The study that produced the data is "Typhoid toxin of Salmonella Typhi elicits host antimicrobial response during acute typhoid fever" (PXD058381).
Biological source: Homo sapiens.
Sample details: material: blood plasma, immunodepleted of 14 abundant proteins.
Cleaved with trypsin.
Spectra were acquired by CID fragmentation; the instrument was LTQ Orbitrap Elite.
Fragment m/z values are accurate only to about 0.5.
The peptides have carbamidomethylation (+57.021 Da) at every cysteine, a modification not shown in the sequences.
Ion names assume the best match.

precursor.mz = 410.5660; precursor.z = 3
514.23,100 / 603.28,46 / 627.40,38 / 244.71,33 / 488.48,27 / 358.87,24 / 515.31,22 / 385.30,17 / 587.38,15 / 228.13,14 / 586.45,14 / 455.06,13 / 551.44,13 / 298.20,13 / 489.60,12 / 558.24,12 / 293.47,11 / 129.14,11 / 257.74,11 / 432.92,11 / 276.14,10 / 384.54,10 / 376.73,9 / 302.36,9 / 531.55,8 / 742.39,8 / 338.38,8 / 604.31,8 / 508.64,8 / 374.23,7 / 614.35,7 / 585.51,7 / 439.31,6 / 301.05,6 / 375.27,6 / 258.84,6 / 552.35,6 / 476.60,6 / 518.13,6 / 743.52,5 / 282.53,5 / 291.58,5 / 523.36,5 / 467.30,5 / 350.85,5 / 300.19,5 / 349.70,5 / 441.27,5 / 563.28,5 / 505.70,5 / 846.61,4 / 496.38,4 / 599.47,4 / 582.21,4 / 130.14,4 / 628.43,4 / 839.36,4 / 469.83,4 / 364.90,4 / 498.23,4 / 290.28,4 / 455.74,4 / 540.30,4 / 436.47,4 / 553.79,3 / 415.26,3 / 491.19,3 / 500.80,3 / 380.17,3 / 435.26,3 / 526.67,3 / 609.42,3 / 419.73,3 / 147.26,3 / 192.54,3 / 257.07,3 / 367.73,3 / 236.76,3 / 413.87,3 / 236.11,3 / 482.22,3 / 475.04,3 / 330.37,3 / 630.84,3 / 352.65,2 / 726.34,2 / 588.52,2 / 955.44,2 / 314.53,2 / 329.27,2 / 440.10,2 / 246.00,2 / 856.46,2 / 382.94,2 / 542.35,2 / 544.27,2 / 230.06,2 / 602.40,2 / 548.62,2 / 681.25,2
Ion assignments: 374.23 y3 +VQK, 358.87 y6++ +VKD, 514.23 b4, 257.74 b4++, 856.46 b7 +VKD, 298.20 b5-H2O++, 515.31 b4 iso1
Leading candidate: EKQQVKDVQK
How sure: 0.35
Not ruled out: none of these (0.65)
Precursor neutral mass: 1228.676 Da